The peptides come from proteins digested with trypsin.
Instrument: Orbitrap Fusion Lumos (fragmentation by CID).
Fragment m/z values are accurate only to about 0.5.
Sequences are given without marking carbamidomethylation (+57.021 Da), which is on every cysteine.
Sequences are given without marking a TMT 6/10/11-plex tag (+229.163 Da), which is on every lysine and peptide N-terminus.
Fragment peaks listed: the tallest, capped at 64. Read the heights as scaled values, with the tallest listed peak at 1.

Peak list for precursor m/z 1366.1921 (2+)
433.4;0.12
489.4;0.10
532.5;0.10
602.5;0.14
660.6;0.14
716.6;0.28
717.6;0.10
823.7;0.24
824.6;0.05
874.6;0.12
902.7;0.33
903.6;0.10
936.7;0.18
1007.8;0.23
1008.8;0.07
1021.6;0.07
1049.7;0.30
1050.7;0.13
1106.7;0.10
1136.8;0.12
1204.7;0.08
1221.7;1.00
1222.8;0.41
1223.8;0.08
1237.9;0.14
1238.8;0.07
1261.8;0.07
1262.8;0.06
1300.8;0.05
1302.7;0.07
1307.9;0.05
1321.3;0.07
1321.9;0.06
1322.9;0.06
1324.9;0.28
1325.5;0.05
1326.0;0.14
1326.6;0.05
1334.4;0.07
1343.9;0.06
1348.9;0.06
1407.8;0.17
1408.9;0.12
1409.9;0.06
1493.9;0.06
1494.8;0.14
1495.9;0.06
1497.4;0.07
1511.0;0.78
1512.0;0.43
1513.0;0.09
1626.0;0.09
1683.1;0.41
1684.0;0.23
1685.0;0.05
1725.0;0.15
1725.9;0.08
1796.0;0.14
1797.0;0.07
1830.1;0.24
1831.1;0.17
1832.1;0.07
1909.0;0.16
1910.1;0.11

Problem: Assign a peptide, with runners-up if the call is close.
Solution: CVLNWFGDWSTEALYQVGK 99%

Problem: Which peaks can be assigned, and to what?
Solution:
433.4,y2
489.4,b2
532.5,y3
602.5,b3
660.6,y4
716.6,b4
717.6,b4+i
823.7,y5
824.6,y5+i
874.6,a5
902.7,b5
903.6,b5+i
936.7,y6
1007.8,y7
1021.6,a6
1049.7,b6
1050.7,b6+i
1106.7,b7
1136.8,y8
1204.7,b8-NH3
1221.7,b8
1222.8,b8+i
1237.9,y9
1238.8,y9+i
1307.9,y10-NH3
1324.9,y10
1407.8,b9
1408.9,b9+i
1493.9,y11-NH3
1494.8,b10
1495.9,b10+i
1511.0,y11
1512.0,y11+i
1626.0,y12
1683.1,y13
1684.0,y13+i
1725.0,b12
1725.9,b12+i
1796.0,b13
1797.0,b13+i
1830.1,y14
1831.1,y14+i
1909.0,b14
1910.1,b14+i

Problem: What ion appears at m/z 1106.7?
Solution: What appears at m/z 1106.7 is b7, namely the first 7 residues (CVLNWFG), charge 1+.

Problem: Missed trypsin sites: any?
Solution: No.

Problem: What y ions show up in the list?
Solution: y2, y3, y4, y5, y6, y7, y8, y9, y10, y11, y12, y13 and y14.

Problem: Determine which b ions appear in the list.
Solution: b2, b3, b4, b5, b6, b7, b8, b9, b10, b12, b13 and b14.